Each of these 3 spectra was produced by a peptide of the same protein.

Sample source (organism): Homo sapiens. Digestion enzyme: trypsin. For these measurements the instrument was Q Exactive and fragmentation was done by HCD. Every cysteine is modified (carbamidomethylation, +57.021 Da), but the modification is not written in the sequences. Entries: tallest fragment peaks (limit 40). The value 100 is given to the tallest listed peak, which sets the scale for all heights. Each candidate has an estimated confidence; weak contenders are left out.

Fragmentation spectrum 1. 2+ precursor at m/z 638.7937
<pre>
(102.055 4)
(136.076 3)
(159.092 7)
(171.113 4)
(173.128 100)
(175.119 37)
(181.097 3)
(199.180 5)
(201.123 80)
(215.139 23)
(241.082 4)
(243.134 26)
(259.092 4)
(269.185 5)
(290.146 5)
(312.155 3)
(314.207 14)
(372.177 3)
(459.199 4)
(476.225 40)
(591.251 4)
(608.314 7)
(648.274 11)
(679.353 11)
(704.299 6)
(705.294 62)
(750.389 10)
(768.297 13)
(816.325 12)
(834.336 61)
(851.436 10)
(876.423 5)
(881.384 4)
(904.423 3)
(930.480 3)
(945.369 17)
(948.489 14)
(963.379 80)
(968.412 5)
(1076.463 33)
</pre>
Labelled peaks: [(175.119, "y1"), (290.146, "y2"), (476.225, "y3"), (591.251, "y4"), (648.274, "y5"), (705.294, "y6"), (834.336, "y7"), (963.379, "y8"), (1076.463, "y9"), (201.123, "b2"), (314.207, "b3"), (459.199, "y3-NH3"), (816.325, "y7-H2O"), (945.369, "y8-H2O"), (173.128, "a2"), (215.139, "internal IE-CO"), (241.082, "internal EE-H2O"), (243.134, "internal IE"), (259.092, "internal EE"), (372.177, "internal IEE"), (102.055, "imm(E)"), (159.092, "imm(W)")]
Likeliest peptide: SLIEEGGDWDR 0.99

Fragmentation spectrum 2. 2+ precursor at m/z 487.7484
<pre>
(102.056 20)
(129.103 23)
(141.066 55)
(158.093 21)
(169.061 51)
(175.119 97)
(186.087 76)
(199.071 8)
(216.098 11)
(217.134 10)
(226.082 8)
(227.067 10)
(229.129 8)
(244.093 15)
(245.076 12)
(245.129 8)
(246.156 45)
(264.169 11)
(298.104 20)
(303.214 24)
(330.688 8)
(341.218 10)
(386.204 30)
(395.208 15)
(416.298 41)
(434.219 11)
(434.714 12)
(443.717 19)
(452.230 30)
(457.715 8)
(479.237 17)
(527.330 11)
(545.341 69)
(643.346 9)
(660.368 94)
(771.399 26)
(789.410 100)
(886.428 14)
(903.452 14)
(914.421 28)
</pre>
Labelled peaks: [(175.119, "y1"), (303.214, "y2"), (416.298, "y3"), (545.341, "y4"), (660.368, "y5"), (330.688, "y5++"), (789.410, "y6"), (395.208, "y6++"), (903.452, "y7"), (452.230, "y7++"), (186.087, "b2"), (527.330, "y4-H2O"), (264.169, "y4-H2O++"), (643.346, "y5-NH3"), (771.399, "y6-H2O"), (386.204, "y6-H2O++"), (886.428, "y7-NH3"), (443.717, "y7-NH3++"), (169.061, "b2-NH3"), (298.104, "b3-NH3"), (158.093, "a2"), (479.237, "prec-NH3++"), (216.098, "internal NE-CO"), (226.082, "internal NE-H2O"), (227.067, "internal ED-H2O"), (244.093, "internal NE"), (245.076, "internal ED"), (102.056, "imm(E)")]
Likeliest peptide: ANEDELKR 0.99

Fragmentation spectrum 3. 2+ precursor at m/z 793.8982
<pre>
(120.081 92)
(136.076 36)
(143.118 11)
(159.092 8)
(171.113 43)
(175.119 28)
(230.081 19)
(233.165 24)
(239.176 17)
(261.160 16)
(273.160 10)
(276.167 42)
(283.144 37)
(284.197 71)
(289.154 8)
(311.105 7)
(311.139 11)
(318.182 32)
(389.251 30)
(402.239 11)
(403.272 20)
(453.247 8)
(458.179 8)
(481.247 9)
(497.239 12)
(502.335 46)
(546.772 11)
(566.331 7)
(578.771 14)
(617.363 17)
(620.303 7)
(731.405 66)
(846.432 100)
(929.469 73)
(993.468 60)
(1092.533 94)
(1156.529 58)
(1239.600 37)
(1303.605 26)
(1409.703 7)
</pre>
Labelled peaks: [(175.119, "y1"), (276.167, "y2"), (389.251, "y3"), (502.335, "y4"), (617.363, "y5"), (731.405, "y6"), (846.432, "y7"), (993.468, "y8"), (497.239, "y8++"), (1156.529, "y9"), (578.771, "y9++"), (1303.605, "y10"), (171.113, "b2"), (284.197, "b3"), (929.469, "y8-CH4SO"), (1092.533, "y9-CH4SO"), (546.772, "y9-CH4SO++"), (1239.600, "y10-CH4SO"), (1409.703, "y12-CH4SO"), (143.118, "a2"), (233.165, "internal LF-CO"), (261.160, "internal LF"), (283.144, "internal FY-CO"), (311.105, "internal YM[Oxidation]"), (311.139, "internal FY"), (318.182, "internal GLF"), (481.247, "internal GLFY"), (120.081, "imm(F)"), (136.076, "imm(Y)")]
Likeliest peptide: IGLFYM[Oxidation]DNDLITR 0.99

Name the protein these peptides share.
26S proteasome non-ATPase regulatory subunit 6 (PSMD6, Q15008).

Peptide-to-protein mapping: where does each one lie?
ANEDELKR (76-83), IGLFYMDNDLITR (147-159), SLIEEGGDWDR (166-176).

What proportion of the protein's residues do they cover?
Residue count: 32 covered of 389 total (8%).